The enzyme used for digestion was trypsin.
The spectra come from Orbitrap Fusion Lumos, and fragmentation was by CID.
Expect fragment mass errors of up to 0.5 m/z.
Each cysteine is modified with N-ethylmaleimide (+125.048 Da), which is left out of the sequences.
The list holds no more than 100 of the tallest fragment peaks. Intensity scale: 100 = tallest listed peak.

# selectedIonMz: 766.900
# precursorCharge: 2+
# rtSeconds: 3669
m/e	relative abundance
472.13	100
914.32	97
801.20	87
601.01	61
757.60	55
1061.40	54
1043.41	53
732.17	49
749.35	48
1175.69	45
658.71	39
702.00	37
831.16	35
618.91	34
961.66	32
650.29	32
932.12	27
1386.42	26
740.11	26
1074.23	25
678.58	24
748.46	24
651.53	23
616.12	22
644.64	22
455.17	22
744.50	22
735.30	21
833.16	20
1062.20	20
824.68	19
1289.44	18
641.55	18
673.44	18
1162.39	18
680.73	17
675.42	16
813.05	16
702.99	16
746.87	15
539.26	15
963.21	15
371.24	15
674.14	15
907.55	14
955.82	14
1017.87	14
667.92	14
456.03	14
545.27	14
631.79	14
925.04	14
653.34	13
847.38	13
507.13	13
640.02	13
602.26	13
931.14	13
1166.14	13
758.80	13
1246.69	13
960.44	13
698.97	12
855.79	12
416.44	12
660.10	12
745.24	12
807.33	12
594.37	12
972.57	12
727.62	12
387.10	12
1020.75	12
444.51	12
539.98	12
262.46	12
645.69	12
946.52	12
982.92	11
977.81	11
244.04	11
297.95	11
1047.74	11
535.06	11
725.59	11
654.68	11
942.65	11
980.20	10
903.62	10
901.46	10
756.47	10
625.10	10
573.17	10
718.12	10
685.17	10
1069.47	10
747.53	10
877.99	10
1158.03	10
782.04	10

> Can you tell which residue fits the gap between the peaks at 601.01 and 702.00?
Gap: 100.99 | Match: threonine (T) | Residue mass: 101.05

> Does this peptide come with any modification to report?
No, none.

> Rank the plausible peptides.
AGEITFIVTENPNK
Probability correct: 99%

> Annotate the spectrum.
601.01 y5+; 702.00 y6+; 801.20 y7+; 914.32 y8+; 1061.40 y9+; 1162.39 y10+; 618.91 b6+; 732.17 b7+; 831.16 b8+; 932.12 b9+; 1386.42 b13+; 472.13 y4+ or b5+; 757.60 prec-H2O++; 702.99 y6+ 13C; 1062.20 y9+ 13C